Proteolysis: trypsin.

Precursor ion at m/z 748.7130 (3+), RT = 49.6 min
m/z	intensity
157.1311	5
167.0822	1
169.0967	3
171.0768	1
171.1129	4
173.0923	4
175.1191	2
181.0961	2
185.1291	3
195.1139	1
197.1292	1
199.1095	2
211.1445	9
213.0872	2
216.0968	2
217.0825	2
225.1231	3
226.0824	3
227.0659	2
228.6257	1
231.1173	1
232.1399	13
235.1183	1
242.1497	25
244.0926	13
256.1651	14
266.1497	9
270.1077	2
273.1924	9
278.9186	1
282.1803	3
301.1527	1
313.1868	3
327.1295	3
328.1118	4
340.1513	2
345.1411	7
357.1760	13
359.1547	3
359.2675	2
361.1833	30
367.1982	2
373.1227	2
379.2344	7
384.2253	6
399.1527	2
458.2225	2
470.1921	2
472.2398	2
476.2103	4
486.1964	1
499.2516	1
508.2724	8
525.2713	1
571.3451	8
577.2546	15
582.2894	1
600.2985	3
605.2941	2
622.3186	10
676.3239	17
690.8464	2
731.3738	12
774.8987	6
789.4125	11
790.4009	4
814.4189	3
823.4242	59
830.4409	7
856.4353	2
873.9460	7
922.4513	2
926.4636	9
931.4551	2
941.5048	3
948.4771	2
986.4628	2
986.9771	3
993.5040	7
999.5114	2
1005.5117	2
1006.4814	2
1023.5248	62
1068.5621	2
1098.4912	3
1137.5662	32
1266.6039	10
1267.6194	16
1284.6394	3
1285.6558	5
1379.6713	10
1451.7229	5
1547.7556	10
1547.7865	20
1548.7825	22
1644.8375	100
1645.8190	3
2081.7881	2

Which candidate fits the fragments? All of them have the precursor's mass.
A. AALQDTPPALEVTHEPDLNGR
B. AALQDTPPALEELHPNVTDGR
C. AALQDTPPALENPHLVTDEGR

The answer is AALQDTPPALENPHLVTDEGR, option C. Looking at matched b and y ions, we get 11 for A, 11 for B and 18 for C.

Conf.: confident
Fragment assignments: 175.1191 y1 +R | 232.1399 y2 +G | 361.1833 y3 +E | 181.0961 y3 2+ | 476.2103 y4 +D | 577.2546 y5 +T | 676.3239 y6 +V | 789.4125 y7 +L | 926.4636 y8 +H | 1023.5248 y9 +P | 1137.5662 y10 +N | 1266.6039 y11 +E | 1547.7865 y14 +PAL | 1644.8375 y15 +P | 256.1651 b3 +AAL | 384.2253 b4 +Q | 499.2516 b5 +D | 600.2985 b6 +T | 1005.5117 y9-H2O | 1006.4814 y9-NH3 | 814.4189 y15-NH3 2+ | 922.4513 y17-NH3 2+ | 986.4628 y18-NH3 2+ | 367.1982 b4-NH3 | 582.2894 b6-H2O | 169.0967 int(PA) | 171.1129 int(TP-CO) | 185.1291 int(AL) | 195.1139 int(PP) | 199.1095 int(TP) | 216.0968 int(QD-CO) | 217.0825 int(DT) | 235.1183 int(PH) | 242.1497 int(LQ) | 244.0926 int(QD) | 266.1497 int(PPA) | 282.1803 int(PAL) | 313.1868 int(ALQ) | 327.1295 int(QDT-H2O) | 345.1411 int(QDT) | 357.1760 int(LQD) | 379.2344 int(PPAL) | 458.2225 int(LQDT) | 622.3186 int(PPALEN) | 1548.7825 y14 13C
Apparently also in the isolation window: TAQEIKEEYC[Carbamidomethyl]YVC[Carbamidomethyl]PDIVK (3+, m/z 749.02): 173.0923 b2 | 301.1527 b3 | 359.2675 y3 | 571.3451 y5 | 731.3738 y6 | 830.4409 y7 | 993.5040 y8